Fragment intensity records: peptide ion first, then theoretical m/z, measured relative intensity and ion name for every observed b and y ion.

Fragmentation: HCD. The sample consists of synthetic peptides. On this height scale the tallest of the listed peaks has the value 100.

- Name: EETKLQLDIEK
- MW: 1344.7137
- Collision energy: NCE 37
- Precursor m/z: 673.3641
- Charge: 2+
 Peak m/z Abundance       Ion
  147.113       100        y1
  259.092        48        b2
  276.155        68        y2
  360.140        10        b3
  389.239        58        y3
  488.235         8        b4
  493.798        16      y8^2
  504.266        48        y4
  544.322        13      y9^2
  601.319        24        b5
  608.843         2     y10^2
  617.350        47        y5
  729.378        16        b6
  745.409        38        y6
  842.462         4        b7
  858.493        74        y7
  957.489        18        b8
  986.588        17        y8
 1087.636        16        y9

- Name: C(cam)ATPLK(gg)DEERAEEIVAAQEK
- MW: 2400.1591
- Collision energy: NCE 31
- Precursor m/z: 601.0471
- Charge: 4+
 Peak m/z Abundance       Ion
  147.113         8        y1
  232.075        24        b2
  273.648         5      y5^2
  276.155         9        y2
  323.182         8      y6^2
  333.123        40        b3
  393.202         2      b6^2
  404.214         7        y3
  475.251        33        y4
  505.568         2     b12^3
  543.260         8        b5
  546.288       100        y5
  548.583        10     b13^3
  620.310         4     y15^3
  622.336         2     y11^2
  645.357        54        y6
  657.809         3     b10^2
  658.004         2     y16^3
  686.857         7     y12^2
  690.355        13     y17^3
  693.328         4     b11^2
  724.038         9     y18^3
  751.378        12     y13^2
  757.849        11     b12^2
  758.441         3        y7
  785.397         3        b6
  808.892        35     y14^2
  822.370        57     b13^2
  878.912        14     b14^2
  887.483         3        y8
  929.961         5     y15^2

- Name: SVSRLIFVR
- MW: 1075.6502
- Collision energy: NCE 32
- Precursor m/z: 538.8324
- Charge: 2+
 Peak m/z Abundance       Ion
  175.119       100        y1
  187.108        23        b2
  274.140         3        b3
  274.187         6        y2
  421.256        19        y3
  430.241        13        b4
  445.782         6      y7^2
  534.340        23        y4
  543.325         7        b5
  647.424        35        y5
  656.409        30        b6
  803.477        50        b7
  902.546        36        b8

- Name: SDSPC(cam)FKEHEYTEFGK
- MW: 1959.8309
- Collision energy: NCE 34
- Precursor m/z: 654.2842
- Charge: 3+
 Peak m/z Abundance       Ion
  147.113        23        y1
  203.066       100        b2
  204.134        46        y2
  290.098        17        b3
  351.203        53        y3
  480.245        11        y4
  505.733        11      y8^2
  544.727         4      b9^2
  570.254         4      y9^2
  581.293        24        y5
  609.248         5     b10^2
  634.301        11     y10^2
  690.780         2     b11^2
  707.836        27     y11^2
  744.356        32        y6
  787.851        46     y12^2
  805.825         2     b13^2
  836.377        59     y13^2
  873.399        24        y7
  879.893        18     y14^2
  937.407         3     y15^2
  951.388         2        b8
 1010.458        17        y8
 1088.447         1        b9
 1139.500        15        y9
 1267.595         9       y10
 1414.664         8       y11
 1574.694         2       y12

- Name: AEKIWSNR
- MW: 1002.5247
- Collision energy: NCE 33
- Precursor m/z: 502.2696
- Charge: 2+
 Peak m/z Abundance       Ion
  175.119        24        y1
  201.087         6        b2
  289.162         3        y2
  329.182         6        b3
  376.194        21        y3
  402.230        20      y6^2
  442.266        18        b4
  466.751         3      y7^2
  562.273       100        y4
  675.357        69        y5
  803.452        22        y6

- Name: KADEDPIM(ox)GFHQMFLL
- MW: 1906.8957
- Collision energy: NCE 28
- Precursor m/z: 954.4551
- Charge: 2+
 Peak m/z Abundance       Ion
  200.139         4        b2
  245.186         3        y2
  315.166        14        b3
  444.209         8        b4
  559.236        81        b5
  629.282         9     b11^2
  651.353         4        y5
  693.311        55     b12^2
  758.832        68     b13^2
  769.373        10        b7
  788.412        12        y6
  832.366       100     b14^2
  888.908        93     b15^2
  916.408         8        b8
  992.502         9        y8
 1120.498        10       b10
 1139.538         7        y9
 1257.557         6       b11
 1349.674        20       y11

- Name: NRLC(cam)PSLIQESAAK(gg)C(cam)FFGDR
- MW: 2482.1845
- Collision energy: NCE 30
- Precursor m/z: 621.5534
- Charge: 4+
 Peak m/z Abundance       Ion
  175.119        20        y1
  272.637         6      b4^2
  290.146         7        y2
  321.156         5      y5^2
  347.167        42        y3
  364.679        20      b6^2
  384.235        10        b3
  421.221        16      b7^2
  477.763        11      b8^2
  494.236        41        y4
  522.240        15      y7^2
  544.266        45        b4
  557.759        25      y8^2
  593.277        17      y9^2
  636.793        26     y10^2
  641.304        40        y5
  701.314        19     y11^2
  728.351        35        b6
  765.344        19     y12^2
  801.335        63        y6
  821.886        18     y13^2
  841.435       100        b7
  954.519        27        b8
 1043.473        23        y7
 1114.510        16        y8
 1272.579        12       y10
 1401.622         7       y11

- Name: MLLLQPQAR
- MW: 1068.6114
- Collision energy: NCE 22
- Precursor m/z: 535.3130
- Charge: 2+
 Peak m/z Abundance       Ion
  175.119         2        y1
  245.132        68        b2
  300.167         4      y5^2
  356.709         3      y6^2
  358.216        58        b3
  413.251        31      y7^2
  469.793        10      y8^2
  471.267       100        y4
  599.326        73        y5
  712.410        61        y6
  825.494        60        y7
  938.578         6        y8

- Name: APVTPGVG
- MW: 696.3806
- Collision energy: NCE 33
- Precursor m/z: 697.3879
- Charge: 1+
 Peak m/z Abundance       Ion
  169.097        12        b2
  175.108         5        y2
  232.129         4        y3
  268.166        14        b3
  329.182       100        y4
  369.213        37        b4
  430.230        24        y5
  466.266         1        b5
  523.287         3        b6
  622.356         6        b7
  626.351         3        y7

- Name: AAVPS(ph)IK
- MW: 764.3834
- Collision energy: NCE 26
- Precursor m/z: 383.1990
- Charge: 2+
 Peak m/z Abundance       Ion
  143.081       100        b2
  147.113        49        y1
  242.150        27        b3
  260.197        28        y2
  262.628        12      y4^2
  312.162        22      y5^2
  427.195        15        y3
  524.248       100        y4
  623.316        64        y5
  694.354        23        y6

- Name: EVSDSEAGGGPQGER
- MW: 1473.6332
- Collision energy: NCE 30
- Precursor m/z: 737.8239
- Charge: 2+
 Peak m/z Abundance       Ion
  175.119         8        y1
  229.118        15        b2
  304.162         3        y2
  316.150         2        b3
  361.183        20        y3
  431.177         4        b4
  518.209         4        b5
  522.739         2     y11^2
  586.294        17        y5
  623.768         4     y13^2
  643.316        21        y6
  647.252         4        b6
  700.337        30        y7
  718.289         4        b7
  757.359       100        y8
  828.396        78        y9
  957.438        26       y10
 1044.470        25       y11
 1159.497        14       y12
 1246.529        36       y13

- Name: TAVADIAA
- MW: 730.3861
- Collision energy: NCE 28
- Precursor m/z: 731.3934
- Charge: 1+
 Peak m/z Abundance       Ion
  161.092         3        y2
  173.092         7        b2
  272.160        31        b3
  274.176         2        y3
  343.198        20        b4
  389.203         2        y4
  458.225        93        b5
  460.240         9        y5
  559.309         7        y6
  571.309       100        b6
  642.346        50        b7

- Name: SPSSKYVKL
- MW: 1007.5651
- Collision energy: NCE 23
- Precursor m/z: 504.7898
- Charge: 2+
 Peak m/z Abundance       Ion
  132.102         6        y1
  185.092        24        b2
  260.197        26        y2
  272.124         5        b3
  359.156         3        b4
  359.265         3        y3
  412.747        29      y7^2
  439.243       100      b8^2
  461.274        45      y8^2
  487.251         8        b5
  522.329         8        y4
  650.314         8        b6
  650.424         4        y5
  737.456        12        y6
  749.383        57        b7
  824.488        34        y7
  877.478         8        b8
  921.540         2        y8